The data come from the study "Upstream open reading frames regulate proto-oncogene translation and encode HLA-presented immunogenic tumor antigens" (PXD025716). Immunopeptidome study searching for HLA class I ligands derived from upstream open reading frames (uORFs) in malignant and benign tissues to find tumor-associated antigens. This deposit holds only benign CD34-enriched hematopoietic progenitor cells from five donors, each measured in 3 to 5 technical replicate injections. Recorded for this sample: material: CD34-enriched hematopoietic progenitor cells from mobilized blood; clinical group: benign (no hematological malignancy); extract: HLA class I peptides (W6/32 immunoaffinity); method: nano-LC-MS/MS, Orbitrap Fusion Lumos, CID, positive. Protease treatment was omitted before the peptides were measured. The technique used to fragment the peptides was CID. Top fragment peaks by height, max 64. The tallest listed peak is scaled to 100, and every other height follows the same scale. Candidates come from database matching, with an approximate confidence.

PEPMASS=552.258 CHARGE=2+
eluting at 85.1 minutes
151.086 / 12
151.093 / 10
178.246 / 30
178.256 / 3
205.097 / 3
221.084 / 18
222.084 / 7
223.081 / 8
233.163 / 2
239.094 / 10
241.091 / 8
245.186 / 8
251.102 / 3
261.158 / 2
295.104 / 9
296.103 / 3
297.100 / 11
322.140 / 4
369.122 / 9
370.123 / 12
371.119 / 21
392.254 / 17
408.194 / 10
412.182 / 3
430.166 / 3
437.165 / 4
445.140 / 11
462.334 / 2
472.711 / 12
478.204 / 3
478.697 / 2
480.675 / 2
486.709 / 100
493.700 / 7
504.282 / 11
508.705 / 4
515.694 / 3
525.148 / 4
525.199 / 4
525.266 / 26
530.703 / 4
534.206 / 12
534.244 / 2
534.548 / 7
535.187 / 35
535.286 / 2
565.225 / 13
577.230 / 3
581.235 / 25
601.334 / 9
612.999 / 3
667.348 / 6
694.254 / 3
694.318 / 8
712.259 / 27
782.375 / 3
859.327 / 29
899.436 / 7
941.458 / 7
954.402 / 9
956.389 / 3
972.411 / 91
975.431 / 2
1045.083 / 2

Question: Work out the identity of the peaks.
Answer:
mz,ion
245.19,y2 +LL
392.25,y3 +F
667.35,y5 +QM[+15.9949]
782.38,y6 +D
251.10,b2 +SY
322.14,b3 +A
437.17,b4 +D
565.23,b5 +Q
712.26,b6 +M[+15.9949]
859.33,b7 +F
972.41,b8 +L
694.25,b6-H2O
954.40,b8-H2O
408.19,int. M[+15.9949]FL

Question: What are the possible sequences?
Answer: SYADQM[+15.9949]FLL
Assignment confidence: high, 99%

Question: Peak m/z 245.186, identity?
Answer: m/z 245.186, ion y2, the last 2 residues (LL), charge 1+.